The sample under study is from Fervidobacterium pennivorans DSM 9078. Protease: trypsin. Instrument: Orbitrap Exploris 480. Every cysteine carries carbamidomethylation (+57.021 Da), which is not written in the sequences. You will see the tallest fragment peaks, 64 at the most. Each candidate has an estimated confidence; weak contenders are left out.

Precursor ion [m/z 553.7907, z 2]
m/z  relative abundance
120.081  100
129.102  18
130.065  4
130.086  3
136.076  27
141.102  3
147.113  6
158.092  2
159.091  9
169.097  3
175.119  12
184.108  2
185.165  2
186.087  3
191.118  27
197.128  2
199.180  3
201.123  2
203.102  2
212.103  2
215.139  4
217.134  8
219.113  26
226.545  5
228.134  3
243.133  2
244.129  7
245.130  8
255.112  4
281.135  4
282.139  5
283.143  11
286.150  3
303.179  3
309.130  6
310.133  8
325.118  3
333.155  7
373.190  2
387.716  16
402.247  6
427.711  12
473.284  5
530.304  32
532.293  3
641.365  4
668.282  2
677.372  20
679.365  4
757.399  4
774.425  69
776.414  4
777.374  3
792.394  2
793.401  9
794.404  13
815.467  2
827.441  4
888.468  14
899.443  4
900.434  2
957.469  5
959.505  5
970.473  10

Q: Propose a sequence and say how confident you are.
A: FANPFGAVQR, near certain, 99%

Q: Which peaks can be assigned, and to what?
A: imm F at 120.081; y7 at 774.425; y5 at 530.304; a2 at 191.118; b2 at 219.113; y6 at 677.372; y7++ at 387.716; y8 at 888.468; y1 at 175.119; internal-PF-CO at 217.134; internal-PF at 245.130; b3 at 333.155; y3 at 402.247; y9 at 959.505; y4 at 473.284; y7-NH3 at 757.399; y2 at 303.179; internal-AN at 186.087; internal-VQ at 228.134; y2-NH3 at 286.150; internal-NP-CO at 184.108; internal-NP at 212.103; y1-NH3 at 158.092; internal-PFGA at 373.190

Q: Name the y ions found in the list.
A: y1, y2, y3, y4, y5, y6, y7, y8 and y9.

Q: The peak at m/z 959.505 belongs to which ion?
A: Peak at m/z 959.505, assigned y9: the last 9 residues (ANPFGAVQR), charge 1+.